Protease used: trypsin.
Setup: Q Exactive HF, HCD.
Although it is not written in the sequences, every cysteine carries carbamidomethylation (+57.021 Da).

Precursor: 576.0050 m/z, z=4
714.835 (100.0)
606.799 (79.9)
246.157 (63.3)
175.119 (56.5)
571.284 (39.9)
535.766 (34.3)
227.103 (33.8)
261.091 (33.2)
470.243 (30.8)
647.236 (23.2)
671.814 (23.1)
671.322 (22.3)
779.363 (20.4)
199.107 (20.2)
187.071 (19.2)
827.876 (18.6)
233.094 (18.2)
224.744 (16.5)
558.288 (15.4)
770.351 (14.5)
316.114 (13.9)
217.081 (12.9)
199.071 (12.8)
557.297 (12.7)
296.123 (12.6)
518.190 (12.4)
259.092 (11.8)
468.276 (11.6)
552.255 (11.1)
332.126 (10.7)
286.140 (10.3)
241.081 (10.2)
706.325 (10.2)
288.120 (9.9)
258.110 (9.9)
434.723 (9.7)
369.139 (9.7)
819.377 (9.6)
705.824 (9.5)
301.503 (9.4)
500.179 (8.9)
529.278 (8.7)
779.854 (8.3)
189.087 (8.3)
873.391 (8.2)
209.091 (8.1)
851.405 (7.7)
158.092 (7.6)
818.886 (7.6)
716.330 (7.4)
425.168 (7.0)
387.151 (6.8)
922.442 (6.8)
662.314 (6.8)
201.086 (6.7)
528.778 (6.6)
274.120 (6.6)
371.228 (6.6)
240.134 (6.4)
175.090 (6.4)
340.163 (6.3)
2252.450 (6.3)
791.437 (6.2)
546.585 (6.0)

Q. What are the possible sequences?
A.
- MEAGEEPESEAAMAAAEEHRR | near certain, 99%

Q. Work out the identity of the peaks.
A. y1-NH3 = 158.092; y1 = 175.119; int GE = 187.071; int ES-CO = 189.087; int ES-H2O = 199.071; int EP-CO = 199.107; int EA = 201.086; int EP-H2O = 209.091; int ES = 217.081; int EP = 227.103; a2 = 233.094; int EE-H2O = 241.081; int EAG = 258.110; int EE = 259.092; b2 = 261.091; int AAM = 274.120; int SEA = 288.120; int GEE = 316.114; b3 = 332.126; int EAGE = 387.151; y7²⁺ = 434.723; y3 = 468.276; y8²⁺ = 470.243; b5-H2O = 500.179; b5 = 518.190; y9²⁺ = 535.766; y15³⁺ = 552.255; y10²⁺ = 571.284; y11²⁺ = 606.799; b6 = 647.236; y12-H2O²⁺ = 662.314; y12²⁺ = 671.322; y13-H2O²⁺ = 705.824; y13-NH3²⁺ = 706.325; y13²⁺ = 714.835; y14-H2O²⁺ = 770.351; y14²⁺ = 779.363; y15-H2O²⁺ = 818.886; y15-NH3²⁺ = 819.377; y15²⁺ = 827.876; y7-NH3 = 851.405; y8-NH3 = 922.442

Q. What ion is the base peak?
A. Peak at m/z 714.835, assigned y13²⁺: the last 13 residues (SEAAMAAAEEHRR), charge 2+.

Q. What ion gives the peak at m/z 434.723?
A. The peak at m/z 434.723 comes from y7²⁺, that is, the last 7 residues (AAEEHRR), charge 2+.